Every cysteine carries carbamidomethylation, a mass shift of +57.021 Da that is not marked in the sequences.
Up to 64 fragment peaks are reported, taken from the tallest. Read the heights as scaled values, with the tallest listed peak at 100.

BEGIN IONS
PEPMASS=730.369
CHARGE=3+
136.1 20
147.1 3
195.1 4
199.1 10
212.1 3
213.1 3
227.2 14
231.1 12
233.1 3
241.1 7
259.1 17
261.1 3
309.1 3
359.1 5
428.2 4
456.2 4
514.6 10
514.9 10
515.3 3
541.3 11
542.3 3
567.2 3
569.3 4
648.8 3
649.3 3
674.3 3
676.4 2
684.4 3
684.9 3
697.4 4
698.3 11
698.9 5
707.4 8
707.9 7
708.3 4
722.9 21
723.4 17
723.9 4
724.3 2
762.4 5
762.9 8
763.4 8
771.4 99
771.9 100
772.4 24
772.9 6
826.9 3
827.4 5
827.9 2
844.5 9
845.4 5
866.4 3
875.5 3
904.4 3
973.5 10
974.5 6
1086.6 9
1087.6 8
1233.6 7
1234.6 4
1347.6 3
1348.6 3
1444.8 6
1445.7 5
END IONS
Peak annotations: y1+ (147.1), y5+ (541.3), y6+ (697.4), y7+ (844.5), y8+ (973.5), y9+ (1086.6), y10+ (1233.6), y11+ (1347.6), y11++ (674.3), y12+ (1444.8), y12++ (722.9), y13++ (771.9), y13+++ (514.9), b2+ (259.1), y13-H2O++ (762.4), y14-H2O++ (826.9), y15-H2O++ (875.5), b2-H2O+ (241.1), a2+ (231.1), Imm-Y (136.1), y5+ 13C (542.3), y7+ 13C (845.4), y8+ 13C (974.5), y9+ 13C (1087.6), y10+ 13C (1234.6), y11+ 13C (1348.6), y12+ 13C (1445.7)
Proposed sequence: EEYPEPPNFIEFRPPTVK (confidence 99%)
Modified residues: none | Formula: C103H149N23O30 | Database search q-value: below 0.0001 | From protein: DUF1823 domain-containing protein (Tery_2882, Q110M0) | Position in protein: 55-72 | Species: Trichodesmium erythraeum | Observed mass: 2188.085 Da

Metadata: Organism of origin: Trichodesmium erythraeum IMS101. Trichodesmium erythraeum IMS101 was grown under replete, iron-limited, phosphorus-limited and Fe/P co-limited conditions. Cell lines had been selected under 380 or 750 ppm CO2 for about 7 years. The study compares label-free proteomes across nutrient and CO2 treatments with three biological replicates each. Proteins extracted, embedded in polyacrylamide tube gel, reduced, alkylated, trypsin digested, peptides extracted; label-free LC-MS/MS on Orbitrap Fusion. Digest: trypsin. Instrument | Orbitrap Fusion. Fragment masses are of low resolution, good to about 0.5 m/z.